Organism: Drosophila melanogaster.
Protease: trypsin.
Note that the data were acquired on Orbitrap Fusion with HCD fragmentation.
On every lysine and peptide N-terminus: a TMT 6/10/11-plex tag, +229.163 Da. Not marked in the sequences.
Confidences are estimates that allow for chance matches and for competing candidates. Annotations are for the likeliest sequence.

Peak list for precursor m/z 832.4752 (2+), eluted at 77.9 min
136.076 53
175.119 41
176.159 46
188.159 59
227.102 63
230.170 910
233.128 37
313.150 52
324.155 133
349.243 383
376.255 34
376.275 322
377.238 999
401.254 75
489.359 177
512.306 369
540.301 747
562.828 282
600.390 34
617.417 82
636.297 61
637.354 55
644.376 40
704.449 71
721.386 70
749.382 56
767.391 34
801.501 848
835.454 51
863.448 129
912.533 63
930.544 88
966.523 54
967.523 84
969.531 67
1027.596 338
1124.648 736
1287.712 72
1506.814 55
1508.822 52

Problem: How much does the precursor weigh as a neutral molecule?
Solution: 1662.936 Da. Working: subtract the proton mass 1.00728 from the m/z, then multiply by 2.

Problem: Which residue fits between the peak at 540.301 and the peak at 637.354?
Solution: The interval measures 97.053 and matches proline (P), residue mass 97.053.

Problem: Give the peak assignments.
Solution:
* 136.08 = imm(Y)
* 227.10 = internal-PE
* 230.17 = whole tag
* 313.15 = internal-PSQ
* 324.16 = internal-PPE
* 349.24 = a1
* 376.28 = y1
* 377.24 = b1
* 401.25 = y5++
* 489.36 = y2
* 512.31 = a2
* 540.30 = b2
* 562.83 = y8++
* 600.39 = y3-NH3
* 617.42 = y3
* 636.30 = internal-PPEPSQ
* 637.35 = b3
* 704.45 = y4
* 801.50 = y5
* 835.45 = a5
* 863.45 = b5
* 912.53 = y6-H2O
* 930.54 = y6
* 1027.60 = y7
* 1124.65 = y8
* 1287.71 = y9

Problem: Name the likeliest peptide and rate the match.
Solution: {"FYPPEPSQLK": "confident"}

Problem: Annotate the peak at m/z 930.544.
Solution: The peak at m/z 930.544 is the ion y6, which here means the last 6 residues (EPSQLK), charge 1+.

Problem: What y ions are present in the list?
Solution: y1, y2, y3, y4, y5, y6, y7, y8 and y9.

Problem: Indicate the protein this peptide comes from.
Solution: Protein 4.1 homolog (cora, Q9V8R9), residues 110 to 119; it is shared, with other genes numbering 1.